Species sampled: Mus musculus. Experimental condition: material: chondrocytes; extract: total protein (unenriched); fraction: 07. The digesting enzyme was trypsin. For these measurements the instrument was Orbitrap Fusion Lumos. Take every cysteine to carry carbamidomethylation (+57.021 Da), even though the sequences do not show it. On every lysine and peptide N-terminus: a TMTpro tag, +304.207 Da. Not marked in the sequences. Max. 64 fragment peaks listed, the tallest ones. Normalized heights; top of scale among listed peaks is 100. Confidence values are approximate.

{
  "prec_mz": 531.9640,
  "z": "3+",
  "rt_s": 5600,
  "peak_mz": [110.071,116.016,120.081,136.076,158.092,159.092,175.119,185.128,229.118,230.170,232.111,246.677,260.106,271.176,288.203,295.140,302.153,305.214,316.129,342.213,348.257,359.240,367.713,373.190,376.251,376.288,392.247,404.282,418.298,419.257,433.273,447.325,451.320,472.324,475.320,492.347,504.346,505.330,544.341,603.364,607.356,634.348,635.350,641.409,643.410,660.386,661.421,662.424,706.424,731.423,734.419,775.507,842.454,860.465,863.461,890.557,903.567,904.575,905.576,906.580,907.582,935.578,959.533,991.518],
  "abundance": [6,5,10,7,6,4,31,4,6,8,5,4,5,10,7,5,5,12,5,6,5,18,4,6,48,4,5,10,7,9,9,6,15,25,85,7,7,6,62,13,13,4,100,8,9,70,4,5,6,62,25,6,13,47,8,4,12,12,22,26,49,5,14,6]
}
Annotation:
| m/z | ion |
|---|---|
| 158.092 | y1-NH3 |
| 175.119 | y1 |
| 185.128 | internal IA |
| 229.118 | internal VE |
| 232.111 | internal VC-CO |
| 260.106 | internal VC |
| 271.176 | y2-NH3 |
| 288.203 | y2 |
| 302.153 | internal GMI |
| 305.214 | tag ion |
| 342.213 | y3-NH3 |
| 348.257 | a1 |
| 359.240 | y3 |
| 373.190 | internal AGMI |
| 376.251 | b1 |
| 447.325 | a2 |
| 472.324 | y4 |
| 475.320 | b2 |
| 603.364 | y5 |
| 607.356 | a3 |
| 635.350 | b3 |
| 660.386 | y6 |
| 706.424 | a4 |
| 731.423 | y7 |
| 734.419 | b4 |
| 842.454 | y8-H2O |
| 860.465 | y8 |
| 863.461 | b5 |
| 959.533 | y9 |
| 991.518 | b7 |
Putative peptide: AVCVEAGMIALR 0.99
Calculated mass: 1592.8703 Da | Intensity explained: 65% | Backbone bonds with an ion: 11 of 11 | Taxon: Mus musculus